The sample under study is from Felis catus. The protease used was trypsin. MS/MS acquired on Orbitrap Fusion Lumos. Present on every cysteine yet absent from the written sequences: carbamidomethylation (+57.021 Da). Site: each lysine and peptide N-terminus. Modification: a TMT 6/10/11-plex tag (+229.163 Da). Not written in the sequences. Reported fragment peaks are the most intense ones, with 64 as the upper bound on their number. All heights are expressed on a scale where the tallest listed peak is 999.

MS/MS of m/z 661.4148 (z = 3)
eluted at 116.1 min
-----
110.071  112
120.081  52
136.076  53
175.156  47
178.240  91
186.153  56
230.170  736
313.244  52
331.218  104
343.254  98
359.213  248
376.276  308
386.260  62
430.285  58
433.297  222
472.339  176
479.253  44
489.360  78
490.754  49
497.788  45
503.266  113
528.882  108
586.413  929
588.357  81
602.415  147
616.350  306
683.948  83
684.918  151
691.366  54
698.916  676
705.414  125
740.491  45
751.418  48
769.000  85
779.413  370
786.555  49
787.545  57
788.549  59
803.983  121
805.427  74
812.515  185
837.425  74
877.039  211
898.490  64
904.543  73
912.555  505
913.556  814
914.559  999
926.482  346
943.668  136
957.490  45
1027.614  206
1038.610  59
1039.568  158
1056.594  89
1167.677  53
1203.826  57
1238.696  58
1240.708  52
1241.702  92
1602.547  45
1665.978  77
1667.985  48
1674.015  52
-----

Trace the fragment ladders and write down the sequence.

The precursor is at m/z 661.4148, its charge is 3+, and its neutral mass is 1981.223 Da.

y fragments, read from the C-terminus, starting with one water and one proton (19.018):
y1 376.276: +357.258 = K(+229.16)
y2 489.360: +113.084 = L/I
y3 586.413: +97.053 = P
y4 943.668: +357.255 = K(+229.16)
y6 1203.826: +260.158 = possibly F + L/I
Last y ion to MH+: 778.40 = a stretch that the mass alone does not identify

Reading from the N-terminal end, the b series starts at a proton (1.007):
b1 359.213: +358.206 = E with the terminal +229.16
b3 503.266: +144.053 = possibly G + S
b4 616.350: +113.084 = L/I
b5 779.413: +163.063 = Y
b6 926.482: +147.069 = F
b7 1039.568: +113.086 = L/I

What the steps support is E<144.053>LYFLKPLK; they leave the rest open. L is written for L/I.

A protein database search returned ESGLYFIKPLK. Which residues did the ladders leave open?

- SG: calculated 144.053, observed 144.053
Whole peptide: calculated 1981.222 Da, measured 1981.223.

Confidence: firm
Interpreted peaks: F immonium at 120.08 | Y immonium at 136.08 | tag ion at 230.17 | a1 at 331.22 | b1 at 359.21 | y1 at 376.28 | y4++ at 472.34 | y2 at 489.36 | b3 at 503.27 | y5++ at 528.88 | y3 at 586.41 | a4 at 588.36 | y6++ at 602.42 | b4 at 616.35 | y7++ at 683.95 | b8++ at 698.92 | y8++ at 740.49 | a5 at 751.42 | y9++ at 769.00 | b5 at 779.41 | b10++ at 803.98 | y10++ at 812.52 | a6 at 898.49 | b6 at 926.48 | y4 at 943.67 | b7 at 1039.57 | y6 at 1203.83